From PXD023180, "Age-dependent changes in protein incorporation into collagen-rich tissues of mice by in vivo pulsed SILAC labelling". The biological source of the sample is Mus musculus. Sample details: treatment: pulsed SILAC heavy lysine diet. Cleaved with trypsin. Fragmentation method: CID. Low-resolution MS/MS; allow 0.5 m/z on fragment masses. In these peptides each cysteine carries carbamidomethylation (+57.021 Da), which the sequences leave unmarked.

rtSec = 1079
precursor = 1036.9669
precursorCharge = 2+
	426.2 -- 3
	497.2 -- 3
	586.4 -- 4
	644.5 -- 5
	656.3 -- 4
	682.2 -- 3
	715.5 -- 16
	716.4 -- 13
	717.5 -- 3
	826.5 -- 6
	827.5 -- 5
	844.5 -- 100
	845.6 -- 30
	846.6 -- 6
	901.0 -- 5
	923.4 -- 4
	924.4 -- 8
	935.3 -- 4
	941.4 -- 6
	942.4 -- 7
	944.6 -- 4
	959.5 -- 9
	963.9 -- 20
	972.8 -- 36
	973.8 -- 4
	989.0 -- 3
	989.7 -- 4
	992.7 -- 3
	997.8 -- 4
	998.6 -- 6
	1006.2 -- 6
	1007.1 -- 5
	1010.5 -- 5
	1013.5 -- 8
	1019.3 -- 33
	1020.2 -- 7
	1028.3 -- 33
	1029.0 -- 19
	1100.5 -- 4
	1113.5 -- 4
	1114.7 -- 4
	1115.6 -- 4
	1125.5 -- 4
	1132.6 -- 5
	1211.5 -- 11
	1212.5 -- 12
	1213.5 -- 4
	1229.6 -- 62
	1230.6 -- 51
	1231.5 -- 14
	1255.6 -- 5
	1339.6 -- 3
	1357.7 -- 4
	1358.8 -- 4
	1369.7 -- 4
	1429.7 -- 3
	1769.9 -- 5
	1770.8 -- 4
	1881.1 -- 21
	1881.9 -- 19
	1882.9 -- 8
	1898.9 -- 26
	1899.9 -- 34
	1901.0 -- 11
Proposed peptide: EGSP(ox)GAEGSP(ox)GRDGAP(ox)GAKGDR (35%)
Measured neutral mass: 2071.919 Da
Peaks accounted for:
- 716.4: y(7)
- 844.5: y(9)
- 959.5: y(10)
- 1115.6: y(11)
- 1429.7: y(15)
- 715.5: y(15)++
- 972.8: y(21)++
- 1114.7: b(12)
- 1229.6: b(13)
- 1357.7: b(15)
- 1898.9: b(21)
- 586.4: y(6)-NH3
- 826.5: y(9)-H2O
- 942.4: y(10)-NH3
- 426.2: b(5)-H2O
- 497.2: b(6)-H2O
- 1211.5: b(13)-H2O
- 1212.5: b(13)-NH3
- 1339.6: b(15)-H2O
- 1028.3: prec-H2O++
- 717.5: y(7) isotope
- 845.6: y(9) isotope
- 1213.5: b(13)-NH3 isotope
- 1230.6: b(13) isotope
- 1358.8: b(15) isotope
- 1899.9: b(21) isotope